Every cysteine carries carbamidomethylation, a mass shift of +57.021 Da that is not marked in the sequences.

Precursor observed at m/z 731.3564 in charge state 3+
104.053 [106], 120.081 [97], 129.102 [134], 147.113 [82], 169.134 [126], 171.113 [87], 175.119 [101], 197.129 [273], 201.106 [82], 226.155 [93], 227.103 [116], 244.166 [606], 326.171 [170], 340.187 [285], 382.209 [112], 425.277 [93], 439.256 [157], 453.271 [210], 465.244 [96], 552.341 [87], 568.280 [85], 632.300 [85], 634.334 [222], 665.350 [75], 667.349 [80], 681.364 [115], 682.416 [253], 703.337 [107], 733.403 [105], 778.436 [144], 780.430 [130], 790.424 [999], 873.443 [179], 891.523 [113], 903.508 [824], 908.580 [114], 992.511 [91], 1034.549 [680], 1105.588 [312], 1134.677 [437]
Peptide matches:
1. SSCM(ox)PVMGVAAIVGLAGDVEGR, probability 35%
2. SSCMPVM(ox)GVAAIVGLAGDVEGR, probability 25%
Positional isomers that this scan does not fully resolve.
Assigned peaks under the best match:
175.119  y1
632.300  y6
703.337  y7
873.443  y9
104.053  Imm-M
Another precursor seems to contribute: VPMPELIPDLIPK (2+), giving y1 147.113, b2 197.129, y2 244.166, b6 667.349, y6 682.416, b7 780.430, y8 908.580, b9 992.511, y10 1134.677

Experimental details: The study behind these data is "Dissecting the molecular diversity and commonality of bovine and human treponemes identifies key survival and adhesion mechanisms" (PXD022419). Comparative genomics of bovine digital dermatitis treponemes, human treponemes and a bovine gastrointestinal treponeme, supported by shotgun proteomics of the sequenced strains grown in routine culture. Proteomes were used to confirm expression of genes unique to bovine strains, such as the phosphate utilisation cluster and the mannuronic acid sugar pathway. Sample details: organism: Treponema phagedenis; material: cell pellet. The proteins were cleaved with trypsin. Instrument = Q Exactive.